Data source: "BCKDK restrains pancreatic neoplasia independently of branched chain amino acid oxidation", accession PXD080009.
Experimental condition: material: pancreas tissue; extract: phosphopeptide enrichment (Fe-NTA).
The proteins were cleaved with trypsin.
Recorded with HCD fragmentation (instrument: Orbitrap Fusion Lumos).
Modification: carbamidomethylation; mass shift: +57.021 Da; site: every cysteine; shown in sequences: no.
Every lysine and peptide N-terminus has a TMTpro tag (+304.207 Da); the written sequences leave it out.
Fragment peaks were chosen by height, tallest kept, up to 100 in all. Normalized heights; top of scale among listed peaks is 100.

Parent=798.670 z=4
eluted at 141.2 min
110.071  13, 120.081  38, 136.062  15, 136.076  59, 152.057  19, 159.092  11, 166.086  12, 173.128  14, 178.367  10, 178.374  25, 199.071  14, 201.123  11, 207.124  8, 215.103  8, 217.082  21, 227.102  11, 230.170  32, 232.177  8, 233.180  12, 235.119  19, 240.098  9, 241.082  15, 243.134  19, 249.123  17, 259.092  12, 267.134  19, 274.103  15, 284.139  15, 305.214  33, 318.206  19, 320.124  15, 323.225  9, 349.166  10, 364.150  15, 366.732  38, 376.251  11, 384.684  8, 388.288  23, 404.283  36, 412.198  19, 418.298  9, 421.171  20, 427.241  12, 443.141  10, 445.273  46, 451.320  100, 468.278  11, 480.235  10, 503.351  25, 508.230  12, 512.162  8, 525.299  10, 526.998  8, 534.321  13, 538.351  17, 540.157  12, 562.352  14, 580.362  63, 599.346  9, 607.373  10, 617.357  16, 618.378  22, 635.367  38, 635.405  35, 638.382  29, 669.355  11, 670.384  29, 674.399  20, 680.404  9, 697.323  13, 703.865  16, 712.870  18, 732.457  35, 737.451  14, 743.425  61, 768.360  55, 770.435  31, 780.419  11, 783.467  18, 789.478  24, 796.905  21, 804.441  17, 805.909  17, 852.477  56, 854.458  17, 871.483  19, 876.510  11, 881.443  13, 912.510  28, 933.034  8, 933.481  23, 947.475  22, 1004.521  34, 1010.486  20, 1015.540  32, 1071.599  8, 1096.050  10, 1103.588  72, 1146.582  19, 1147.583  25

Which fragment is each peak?
110.071 (H immonium), 136.076 (Y immonium), 159.092 (W immonium), 305.214 (cleaved tag), 404.283 (b1), 412.198 (int PWQ), 421.171 (int QYE), 427.241 (y4-H2O++), 451.320 (y1), 503.351 (b2), 508.230 (int PHSW), 562.352 (y2-H2O), 580.362 (y2), 618.378 (b3), 669.355 (b10++), 703.865 (b11-H2O++), 712.870 (b11++), 743.425 (y3), 796.905 (b12-H2O++), 804.441 (b5), 805.909 (b12++), 854.458 (y4-NH3), 871.483 (y4), 933.481 (b6), 947.475 (b14++), 1004.521 (b7), 1071.599 (y6), 1096.050 (b17-NH3++), 1103.588 (b8)

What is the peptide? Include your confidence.
VVN[+0.9840]GEEAVPHSWPWQVSLQYEK
Chance of being right: 99%
Other candidates: n/a

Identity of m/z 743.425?
Ion: y3. m/z: 743.425. Corresponds to the last 3 residues (YEK), charge 1+.